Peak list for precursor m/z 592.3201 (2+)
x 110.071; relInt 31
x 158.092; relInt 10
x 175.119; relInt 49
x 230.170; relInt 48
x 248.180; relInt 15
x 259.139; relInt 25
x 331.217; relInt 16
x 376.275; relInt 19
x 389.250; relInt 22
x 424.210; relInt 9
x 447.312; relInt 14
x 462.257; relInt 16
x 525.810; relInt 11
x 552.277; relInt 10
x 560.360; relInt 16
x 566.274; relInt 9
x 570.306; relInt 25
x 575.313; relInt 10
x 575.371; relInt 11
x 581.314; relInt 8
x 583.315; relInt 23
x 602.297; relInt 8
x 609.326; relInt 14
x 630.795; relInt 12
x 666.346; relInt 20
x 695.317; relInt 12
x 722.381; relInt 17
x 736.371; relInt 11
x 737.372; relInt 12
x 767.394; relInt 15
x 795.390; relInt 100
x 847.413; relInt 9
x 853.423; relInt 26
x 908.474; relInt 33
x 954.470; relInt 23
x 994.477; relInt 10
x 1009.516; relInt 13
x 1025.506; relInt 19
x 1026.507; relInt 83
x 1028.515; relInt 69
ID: [TMT6plex]-TMFGEITR
Confidence: almost certain
Monoisotopic mass: 1182.6270 Da; Matched intensity: 51%; Species: Chaetomium thermophilum; Order not fixed by the main ion series: none
Explained peaks:
175.119  y_1
389.250  y_3
575.313  y_5
722.381  y_6
853.423  y_7
331.217  b_1
462.257  b_2
609.326  b_3
666.346  b_4
795.390  b_5
908.474  b_6
1009.516  b_7
158.092  y_1-NH3
259.139  y_2-NH3
767.394  a_5
583.315  p-H2O(2+)
230.170  tag ion

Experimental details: This sample is of Thermochaetoides thermophila origin. Recorded for this sample: strain: CGMCC 3.17990; material: mycelium; medium: CCM medium; time: 3 days growth; temperature: 30, 50 and 55 °C mixed in one TMT set; fraction: 12. Cleaved with trypsin. Spectra from Q Exactive Plus, fragmentation method HCD.